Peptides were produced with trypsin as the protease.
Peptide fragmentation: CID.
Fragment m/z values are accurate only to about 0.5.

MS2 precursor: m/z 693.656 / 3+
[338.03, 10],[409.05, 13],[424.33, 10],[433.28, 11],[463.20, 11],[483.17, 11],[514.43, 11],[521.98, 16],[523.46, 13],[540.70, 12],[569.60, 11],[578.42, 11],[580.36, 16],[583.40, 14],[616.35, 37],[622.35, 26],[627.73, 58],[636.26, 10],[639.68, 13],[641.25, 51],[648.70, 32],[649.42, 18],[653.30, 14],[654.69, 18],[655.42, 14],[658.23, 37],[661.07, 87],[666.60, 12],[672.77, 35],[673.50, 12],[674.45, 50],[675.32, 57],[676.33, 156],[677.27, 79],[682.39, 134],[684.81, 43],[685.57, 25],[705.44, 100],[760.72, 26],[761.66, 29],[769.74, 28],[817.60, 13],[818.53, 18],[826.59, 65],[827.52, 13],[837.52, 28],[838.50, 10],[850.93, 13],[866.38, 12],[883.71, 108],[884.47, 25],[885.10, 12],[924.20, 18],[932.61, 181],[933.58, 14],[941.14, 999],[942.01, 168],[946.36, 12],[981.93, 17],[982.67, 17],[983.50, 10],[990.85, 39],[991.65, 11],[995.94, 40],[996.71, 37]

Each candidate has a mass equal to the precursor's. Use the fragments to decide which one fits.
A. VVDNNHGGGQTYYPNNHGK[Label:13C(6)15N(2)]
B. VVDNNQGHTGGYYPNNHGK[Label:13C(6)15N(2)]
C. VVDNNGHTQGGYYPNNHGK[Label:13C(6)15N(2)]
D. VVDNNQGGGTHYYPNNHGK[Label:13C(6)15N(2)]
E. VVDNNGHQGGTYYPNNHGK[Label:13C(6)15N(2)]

Answer: D
Matched b and y fragment ions: 11 for A, 13 for B, 12 for C, 15 for D and 11 for E.

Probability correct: 0.99
Marked peaks: [(941.14, "y17^2"), (883.71, "y16^2"), (705.44, "y13^2"), (661.07, "y18^3"), (826.59, "y15^2"), (674.45, "y6"), (990.85, "y18^2"), (648.70, "y11^2"), (769.74, "y14^2"), (837.52, "y7"), (838.50, "y7 iso1")]